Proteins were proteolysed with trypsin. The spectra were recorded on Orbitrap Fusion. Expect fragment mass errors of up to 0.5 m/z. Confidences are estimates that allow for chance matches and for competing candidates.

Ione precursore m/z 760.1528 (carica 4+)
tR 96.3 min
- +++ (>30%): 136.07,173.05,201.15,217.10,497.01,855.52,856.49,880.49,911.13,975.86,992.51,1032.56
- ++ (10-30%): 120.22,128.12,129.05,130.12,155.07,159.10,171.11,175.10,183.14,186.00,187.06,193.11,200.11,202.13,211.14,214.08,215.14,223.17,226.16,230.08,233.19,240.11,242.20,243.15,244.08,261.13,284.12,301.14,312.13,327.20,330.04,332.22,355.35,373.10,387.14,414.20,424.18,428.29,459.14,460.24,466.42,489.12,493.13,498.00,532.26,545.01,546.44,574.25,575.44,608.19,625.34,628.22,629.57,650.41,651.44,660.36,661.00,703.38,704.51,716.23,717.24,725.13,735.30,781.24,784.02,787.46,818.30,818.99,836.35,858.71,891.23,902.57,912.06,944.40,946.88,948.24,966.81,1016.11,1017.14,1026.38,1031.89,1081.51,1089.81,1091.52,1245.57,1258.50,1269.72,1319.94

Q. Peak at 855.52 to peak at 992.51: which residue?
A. Spacing 136.99 -> histidine (H), residue mass 137.06.

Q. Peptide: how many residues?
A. Length: 28 residues.

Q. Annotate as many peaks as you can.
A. 175.10 (y1 +R), 460.24 (y4 +TIA), 855.52 (y8), 992.51 (y9 +H), 497.01 (y9^2), 784.02 (y14^2), 891.23 (y16^2 +VD), 1016.11 (y18^2 +HI), 1319.94 (y23^2), 880.49 (y23^3), 201.15 (b2 +VT), 660.36 (b7), 240.11 (b3-H2O), 173.05 (a2), 230.08 (a3), 301.14 (a4), 703.38 (a8), 136.07 (imm(Y)), 856.49 (y8 M+1)

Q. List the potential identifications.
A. VTGAAPYAFEHIVDNALYLHPVQATIAR (0.99)

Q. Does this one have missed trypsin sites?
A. Zero missed sites.